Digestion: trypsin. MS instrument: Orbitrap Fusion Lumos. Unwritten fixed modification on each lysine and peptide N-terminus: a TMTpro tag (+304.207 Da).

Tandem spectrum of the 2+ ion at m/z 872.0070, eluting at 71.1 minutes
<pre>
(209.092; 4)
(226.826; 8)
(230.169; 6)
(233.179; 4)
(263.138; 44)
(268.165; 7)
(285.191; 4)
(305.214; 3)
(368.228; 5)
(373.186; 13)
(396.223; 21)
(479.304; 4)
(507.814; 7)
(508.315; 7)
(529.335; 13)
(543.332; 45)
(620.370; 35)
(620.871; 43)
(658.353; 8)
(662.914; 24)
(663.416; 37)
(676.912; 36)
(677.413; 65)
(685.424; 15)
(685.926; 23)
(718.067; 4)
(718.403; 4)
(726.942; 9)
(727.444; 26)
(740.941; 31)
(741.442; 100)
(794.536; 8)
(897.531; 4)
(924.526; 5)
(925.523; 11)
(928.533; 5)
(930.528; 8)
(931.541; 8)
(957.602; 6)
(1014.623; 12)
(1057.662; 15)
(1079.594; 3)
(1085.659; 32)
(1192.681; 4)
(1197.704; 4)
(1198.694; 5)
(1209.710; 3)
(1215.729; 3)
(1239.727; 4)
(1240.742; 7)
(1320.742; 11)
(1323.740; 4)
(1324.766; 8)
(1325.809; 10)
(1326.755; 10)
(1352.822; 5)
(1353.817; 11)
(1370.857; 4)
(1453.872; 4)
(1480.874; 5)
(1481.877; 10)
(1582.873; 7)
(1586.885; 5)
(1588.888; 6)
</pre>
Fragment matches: 263.14 [y2]; 658.35 [y6]; 794.54 [b2]; 957.60 [b3]; 1014.62 [b4]; 1085.66 [b5]; 543.33 [b5++]; 1239.73 [b7]; 620.37 [b7++]; 1352.82 [b8]; 676.91 [b8++]; 1480.87 [b9]; 740.94 [b9++]; 373.19 [y3-H2O]; 1057.66 [a5]; 268.17 [int. PGL]; 396.22 [int. PGLQ]; 305.21 [whole tag]; 620.87 [b7++ isotope]
Possible sequences:
#1 GKYGAPGLQPF (0.99)
Modifications: only the fixed ones
Molecular formula: C70[13C]14H129N15[15N]4O20
Monoisotopic mass: 1742.0012 Da
Explained intensity: 41%
Bonds covered: 7 of 10
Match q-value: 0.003
Protein match: Copper-containing nitrite reductase (Bd2608, Q6MK08)
Species: Bdellovibrio bacteriovorus
Residues whose order the peaks leave open: G1-K2, P6-G7, P10-F11